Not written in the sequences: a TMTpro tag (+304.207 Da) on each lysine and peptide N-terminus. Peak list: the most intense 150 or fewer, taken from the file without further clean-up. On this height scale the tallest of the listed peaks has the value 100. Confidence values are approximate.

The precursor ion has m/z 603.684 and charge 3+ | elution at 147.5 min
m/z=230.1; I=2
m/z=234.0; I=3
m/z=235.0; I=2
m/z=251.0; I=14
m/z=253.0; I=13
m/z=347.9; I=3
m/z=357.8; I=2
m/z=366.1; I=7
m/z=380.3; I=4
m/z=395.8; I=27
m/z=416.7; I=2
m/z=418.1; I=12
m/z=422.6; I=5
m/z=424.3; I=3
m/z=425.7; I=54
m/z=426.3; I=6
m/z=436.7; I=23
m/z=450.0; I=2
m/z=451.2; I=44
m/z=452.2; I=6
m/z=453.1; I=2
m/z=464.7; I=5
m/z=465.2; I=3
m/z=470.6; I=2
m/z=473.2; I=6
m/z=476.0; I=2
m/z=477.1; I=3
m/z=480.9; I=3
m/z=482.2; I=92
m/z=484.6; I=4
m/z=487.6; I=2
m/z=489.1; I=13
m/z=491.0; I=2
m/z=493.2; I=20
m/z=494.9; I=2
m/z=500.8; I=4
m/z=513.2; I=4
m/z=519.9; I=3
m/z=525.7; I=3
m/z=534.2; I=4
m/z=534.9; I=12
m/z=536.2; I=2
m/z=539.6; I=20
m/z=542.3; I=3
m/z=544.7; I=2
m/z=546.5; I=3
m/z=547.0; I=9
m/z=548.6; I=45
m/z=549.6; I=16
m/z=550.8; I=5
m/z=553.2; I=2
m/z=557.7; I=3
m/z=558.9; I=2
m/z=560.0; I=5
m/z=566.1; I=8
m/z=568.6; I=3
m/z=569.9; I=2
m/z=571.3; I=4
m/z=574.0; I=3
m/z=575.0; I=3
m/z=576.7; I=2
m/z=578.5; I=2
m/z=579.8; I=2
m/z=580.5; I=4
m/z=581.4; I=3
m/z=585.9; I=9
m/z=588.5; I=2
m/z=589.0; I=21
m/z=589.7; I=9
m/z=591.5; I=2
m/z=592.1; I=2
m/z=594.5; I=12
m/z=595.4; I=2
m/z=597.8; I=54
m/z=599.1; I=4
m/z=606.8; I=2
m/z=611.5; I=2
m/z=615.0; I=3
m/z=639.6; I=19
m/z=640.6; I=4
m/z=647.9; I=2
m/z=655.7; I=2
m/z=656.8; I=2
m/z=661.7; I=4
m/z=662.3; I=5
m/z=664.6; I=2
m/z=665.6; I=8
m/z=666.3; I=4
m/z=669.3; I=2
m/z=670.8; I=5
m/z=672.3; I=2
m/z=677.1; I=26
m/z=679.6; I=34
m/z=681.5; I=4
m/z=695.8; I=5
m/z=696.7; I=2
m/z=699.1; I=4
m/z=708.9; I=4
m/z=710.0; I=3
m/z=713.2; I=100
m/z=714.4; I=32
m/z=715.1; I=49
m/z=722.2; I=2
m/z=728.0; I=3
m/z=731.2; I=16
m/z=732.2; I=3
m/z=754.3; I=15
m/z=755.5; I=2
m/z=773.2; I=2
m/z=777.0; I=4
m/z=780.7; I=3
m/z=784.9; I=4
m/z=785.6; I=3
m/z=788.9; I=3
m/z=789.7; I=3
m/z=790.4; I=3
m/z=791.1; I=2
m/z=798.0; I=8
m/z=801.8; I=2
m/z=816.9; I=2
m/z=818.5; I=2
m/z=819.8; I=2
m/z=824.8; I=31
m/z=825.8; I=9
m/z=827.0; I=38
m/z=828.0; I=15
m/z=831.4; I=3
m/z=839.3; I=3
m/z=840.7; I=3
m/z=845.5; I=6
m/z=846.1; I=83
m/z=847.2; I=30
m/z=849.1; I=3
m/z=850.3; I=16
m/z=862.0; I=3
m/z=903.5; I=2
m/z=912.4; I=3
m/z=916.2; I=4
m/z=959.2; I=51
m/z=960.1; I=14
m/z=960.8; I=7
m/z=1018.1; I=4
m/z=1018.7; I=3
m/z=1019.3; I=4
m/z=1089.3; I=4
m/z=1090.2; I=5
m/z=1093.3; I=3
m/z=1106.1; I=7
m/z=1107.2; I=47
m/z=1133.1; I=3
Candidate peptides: {"IALEDLHDFK": "secure, 98%"}
Elemental formula: C71[13C]14H135N15[15N]4O23; Share of listed intensity explained: 47%; Backbone bonds with an ion: 7 of 9; Neutral mass: 1808.030 Da
Fragment ions: 418.1 [b1] | 425.7 [y4^2] | 451.2 [y1] | 452.2 [y1+i] | 482.2 [y5^2] | 489.1 [b2] | 539.6 [y6^2 or b7-18^2] | 548.6 [b7^2] | 597.8 [p-18^3] | 679.6 [b9^2] | 713.2 [y3] | 714.4 [y3+i] | 731.2 [b4] | 732.2 [b4+i] | 846.1 [b5] | 847.2 [b5+i] | 850.3 [y4] | 959.2 [b6] | 960.1 [b6+i]

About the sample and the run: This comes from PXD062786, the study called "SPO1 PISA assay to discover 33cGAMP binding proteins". The sample was prepared from Bacillus phage SPO1. Infected lysate plus ligand (200 µM) heated 48–58 °C; soluble fraction reduced, alkylated, precipitated, trypsin/LysC digested, TMTpro 16-plex labelled, pooled, high-pH fractionated (6); Orbitrap Eclipse with FAIMS, 180-min nanoLC, SPS-MS3 quantification. The sample: material: phage-infected cell lysate; extract: soluble protein after heat treatment (PISA); multiplexed conditions: buffer control, 3′3′-cGAMP 200 µM, 3′3′-cGG 200 µM; heat gradient 48–58 °C. The enzyme used for digestion was trypsin. Instrument used: Orbitrap Eclipse. Fragmentation used: CID. MS2 resolution: low (0.5 m/z tolerance).